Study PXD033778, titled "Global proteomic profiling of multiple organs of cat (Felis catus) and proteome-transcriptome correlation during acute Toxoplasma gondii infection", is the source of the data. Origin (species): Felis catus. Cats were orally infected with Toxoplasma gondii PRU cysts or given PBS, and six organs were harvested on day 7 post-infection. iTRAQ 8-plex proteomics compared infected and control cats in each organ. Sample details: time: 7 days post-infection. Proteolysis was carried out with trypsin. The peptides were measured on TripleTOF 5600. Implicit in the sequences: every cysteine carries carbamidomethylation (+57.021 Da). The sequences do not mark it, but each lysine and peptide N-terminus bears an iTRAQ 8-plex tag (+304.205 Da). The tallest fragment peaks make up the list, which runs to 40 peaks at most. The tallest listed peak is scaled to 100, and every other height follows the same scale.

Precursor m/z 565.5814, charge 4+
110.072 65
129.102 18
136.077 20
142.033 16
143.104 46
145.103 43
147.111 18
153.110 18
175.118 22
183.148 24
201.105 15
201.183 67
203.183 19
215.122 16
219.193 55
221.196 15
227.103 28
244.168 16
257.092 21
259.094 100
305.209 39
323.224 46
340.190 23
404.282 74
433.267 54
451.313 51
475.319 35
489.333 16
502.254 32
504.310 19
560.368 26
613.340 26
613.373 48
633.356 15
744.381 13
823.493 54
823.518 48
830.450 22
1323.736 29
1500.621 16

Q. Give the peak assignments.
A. 175.12 = y1 +R, 613.37 = y5, 823.49 = y7 +PL, 433.27 = b1 +Q, 504.31 = b2 +A, 633.36 = b3 +E, 1323.74 = b6 +EEK, 744.38 = b4-H2O

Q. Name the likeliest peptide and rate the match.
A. QAEEEKLPLPELVR
ID confidence: high, 99%
Could also be: none